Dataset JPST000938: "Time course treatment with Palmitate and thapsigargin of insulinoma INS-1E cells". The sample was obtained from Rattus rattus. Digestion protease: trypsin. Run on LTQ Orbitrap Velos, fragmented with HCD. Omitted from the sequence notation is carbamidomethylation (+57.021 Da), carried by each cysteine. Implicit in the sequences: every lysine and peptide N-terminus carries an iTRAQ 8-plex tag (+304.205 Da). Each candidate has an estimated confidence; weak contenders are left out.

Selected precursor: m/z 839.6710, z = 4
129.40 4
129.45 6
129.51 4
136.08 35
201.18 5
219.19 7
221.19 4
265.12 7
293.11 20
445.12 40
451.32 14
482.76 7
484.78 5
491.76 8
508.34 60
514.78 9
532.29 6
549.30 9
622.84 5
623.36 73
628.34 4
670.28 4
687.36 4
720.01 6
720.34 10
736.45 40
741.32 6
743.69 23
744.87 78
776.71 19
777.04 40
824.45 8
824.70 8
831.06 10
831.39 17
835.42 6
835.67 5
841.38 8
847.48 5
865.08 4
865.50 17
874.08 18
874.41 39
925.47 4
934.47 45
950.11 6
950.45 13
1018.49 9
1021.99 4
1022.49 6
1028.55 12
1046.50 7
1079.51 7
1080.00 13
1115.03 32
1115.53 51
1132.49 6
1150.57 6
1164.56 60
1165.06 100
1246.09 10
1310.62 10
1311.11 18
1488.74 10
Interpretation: RGFGFVEFEDPRDADDAVYELDGK [near certain]
Mods: only the fixed ones | Theoretical neutral mass: 3354.6618 Da | Cleavages seen: 14 of 23 | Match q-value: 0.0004 | Precursor neutral mass: 3354.655 Da
Assignments: 136.08 is Imm-Y | 265.12 is int. YE-CO | 293.11 is int. YE | 451.32 is y1 | 484.78 is b6++ | 508.34 is y2 | 514.78 is y6++ | 549.30 is b7++ | 622.84 is b8++ | 623.36 is y3 | 670.28 is int. PRDADD | 687.36 is b9++ | 720.01 is b16+++ | 720.34 is b16+++ iso1 | 736.45 is y4 | 743.69 is b17+++ | 744.87 is b10++ | 776.71 is b18+++ | 777.04 is b18+++ iso1 | 831.06 is b19+++ | 831.39 is b19+++ iso1 | 835.42 is prec-NH3++++ | 835.67 is prec-NH3++++ iso1 | 847.48 is y5-H2O | 865.50 is y5 | 874.08 is b20+++ | 874.41 is b20+++ iso1 | 925.47 is y14-H2O++ | 934.47 is y14++ | 950.11 is b22+++ | 950.45 is b22+++ iso1 | 1021.99 is b15++ | 1022.49 is b15++ iso1 | 1028.55 is y6 | 1079.51 is b16++ | 1080.00 is b16++ iso1 | 1115.03 is b17++ | 1115.53 is b17++ iso1 | 1164.56 is b18++ | 1165.06 is b18++ iso1 | 1246.09 is b19++ | 1310.62 is b20++ | 1311.11 is b20++ iso1 | 1488.74 is b10